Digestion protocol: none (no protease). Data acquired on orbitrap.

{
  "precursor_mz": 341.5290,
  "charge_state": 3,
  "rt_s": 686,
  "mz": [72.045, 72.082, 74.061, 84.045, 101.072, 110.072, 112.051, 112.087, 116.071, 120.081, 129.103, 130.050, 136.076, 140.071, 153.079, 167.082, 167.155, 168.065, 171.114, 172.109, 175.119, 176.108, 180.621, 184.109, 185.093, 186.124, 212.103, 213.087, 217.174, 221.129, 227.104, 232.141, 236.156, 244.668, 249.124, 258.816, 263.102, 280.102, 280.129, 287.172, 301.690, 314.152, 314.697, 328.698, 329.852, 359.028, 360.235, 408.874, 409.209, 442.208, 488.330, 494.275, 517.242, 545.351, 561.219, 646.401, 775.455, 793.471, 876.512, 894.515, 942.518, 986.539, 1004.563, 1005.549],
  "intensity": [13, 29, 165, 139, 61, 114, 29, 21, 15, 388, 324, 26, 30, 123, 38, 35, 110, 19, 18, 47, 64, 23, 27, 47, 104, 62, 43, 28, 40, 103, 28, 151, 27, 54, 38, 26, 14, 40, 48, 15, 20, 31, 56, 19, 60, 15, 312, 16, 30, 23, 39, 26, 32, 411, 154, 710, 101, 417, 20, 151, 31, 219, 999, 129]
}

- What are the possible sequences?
  1) QTFTGKKGR (prob. 99%)

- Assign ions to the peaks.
  74.061	immonium T
84.045	immonium Q-NH3
101.072	a1+
112.087	immonium R-NH3
120.081	immonium F
172.109	y3-NH3++
175.119	y1+
180.621	y3++
186.124	internal GK
212.103	b2-H2O+
213.087	b2-NH3+
221.129	internal TF-CO
232.141	y2+
236.156	y4-NH3++
244.668	y4++
249.124	internal TF
287.172	internal TGK
314.697	y6-H2O++
360.235	y3+
488.330	y4+
517.242	b5-H2O+
545.351	y5+
646.401	y6+
775.455	y7-H2O+
793.471	y7+
876.512	y8-H2O+
894.515	y8+

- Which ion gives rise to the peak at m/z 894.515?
  m/z 894.515 corresponds to y8+, i.e. the last 8 residues (TFTGKKGR), charge 1+.

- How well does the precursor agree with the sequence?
  m/z calculated: 341.5296. Resulting error: -1.7 ppm.